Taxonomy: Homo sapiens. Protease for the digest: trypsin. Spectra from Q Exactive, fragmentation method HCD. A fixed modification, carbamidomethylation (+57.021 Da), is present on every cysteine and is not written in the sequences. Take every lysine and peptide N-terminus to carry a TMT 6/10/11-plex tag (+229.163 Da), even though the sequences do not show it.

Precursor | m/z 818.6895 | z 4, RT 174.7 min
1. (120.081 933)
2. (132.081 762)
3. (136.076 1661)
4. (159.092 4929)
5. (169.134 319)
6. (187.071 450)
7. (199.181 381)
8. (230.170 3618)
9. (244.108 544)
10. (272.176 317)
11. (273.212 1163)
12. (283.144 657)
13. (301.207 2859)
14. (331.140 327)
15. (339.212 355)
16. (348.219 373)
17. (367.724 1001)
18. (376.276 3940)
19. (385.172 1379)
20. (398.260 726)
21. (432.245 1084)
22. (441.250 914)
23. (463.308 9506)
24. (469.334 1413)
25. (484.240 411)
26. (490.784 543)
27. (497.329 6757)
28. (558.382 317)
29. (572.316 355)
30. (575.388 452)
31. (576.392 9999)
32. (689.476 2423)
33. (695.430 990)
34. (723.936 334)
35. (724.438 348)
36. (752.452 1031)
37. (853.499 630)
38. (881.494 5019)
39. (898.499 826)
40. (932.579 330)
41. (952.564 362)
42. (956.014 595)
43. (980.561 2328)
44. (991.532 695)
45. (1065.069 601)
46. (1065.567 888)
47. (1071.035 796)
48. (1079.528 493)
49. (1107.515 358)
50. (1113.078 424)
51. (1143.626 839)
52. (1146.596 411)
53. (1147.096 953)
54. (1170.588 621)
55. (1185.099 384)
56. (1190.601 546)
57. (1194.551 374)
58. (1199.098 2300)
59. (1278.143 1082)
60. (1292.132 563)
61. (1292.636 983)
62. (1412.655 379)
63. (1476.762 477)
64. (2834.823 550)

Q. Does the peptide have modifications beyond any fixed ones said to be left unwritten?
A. No, there is none to report.

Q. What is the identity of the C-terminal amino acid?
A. Lysine, i.e. K.

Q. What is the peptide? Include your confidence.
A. APVPTGEVYFADSFDRGTLSGWILSK (confidence 99%)

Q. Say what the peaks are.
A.
  120.081 immonium F
  136.076 immonium Y
  159.092 immonium W
  187.071 internal GE
  230.170 intact tag
  244.108 internal GW
  273.212 a1
  301.207 b1
  331.140 internal SGW
  376.276 y1
  385.172 internal PTGE
  398.260 b2
  463.308 y2
  469.334 a3
  484.240 internal PTGEV
  497.329 b3
  558.382 y3-H2O
  576.392 y3
  689.476 y4
  695.430 b5
  723.936 y11^2
  724.438 y11^2+i
  752.452 b6
  853.499 a7
  881.494 b7
  898.499 y14^2
  932.579 y6
  952.564 a8
  956.014 y15^2
  980.561 b8
  991.532 y16^2
  1065.069 y17^2
  1065.567 y17^2+i
  1143.626 b9
  1146.596 y18^2
  1147.096 y18^2+i
  1170.588 b20^2
  1199.098 b21^2
  1292.132 b22^2
  1292.636 b22^2+i
  1476.762 b12

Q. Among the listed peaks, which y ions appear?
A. y1, y2, y3, y4, y6, y11, y14, y15, y16, y17 and y18.

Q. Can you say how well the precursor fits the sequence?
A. The theoretical m/z is 818.6905, which gives an error of -1.3 ppm.